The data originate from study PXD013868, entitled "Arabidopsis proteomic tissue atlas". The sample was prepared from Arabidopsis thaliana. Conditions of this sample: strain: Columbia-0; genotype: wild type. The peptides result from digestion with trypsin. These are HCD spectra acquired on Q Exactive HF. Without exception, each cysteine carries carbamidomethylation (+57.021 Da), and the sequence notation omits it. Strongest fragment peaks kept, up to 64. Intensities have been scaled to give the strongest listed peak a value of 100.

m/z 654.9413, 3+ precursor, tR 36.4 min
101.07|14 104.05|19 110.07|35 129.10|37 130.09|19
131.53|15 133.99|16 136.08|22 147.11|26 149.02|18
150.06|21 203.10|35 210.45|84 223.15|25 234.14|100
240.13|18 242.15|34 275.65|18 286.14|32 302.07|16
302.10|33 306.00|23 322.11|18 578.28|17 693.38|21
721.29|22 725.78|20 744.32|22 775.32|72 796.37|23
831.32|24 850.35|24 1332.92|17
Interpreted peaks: 101.07 -> Q immonium, 104.05 -> M immonium, 110.07 -> H immonium, 129.10 -> y1-18, 130.09 -> y1-17, 147.11 -> y1, 234.14 -> y2, 286.14 -> b3, 721.29 -> y7, 725.78 -> y13^2, 775.32 -> y14^2, 850.35 -> y8
Best hit: GDLQVM(+15.99)GHMQEGEGEDSK - 50%; alternatively GDLQVMGHM(+15.99)QEGEGEDSK - 40%
From protein: Factor of DNA methylation 4 (FDM4, Q9LMH6)
Organism: Arabidopsis thaliana
Neutral mass: 1961.802 Da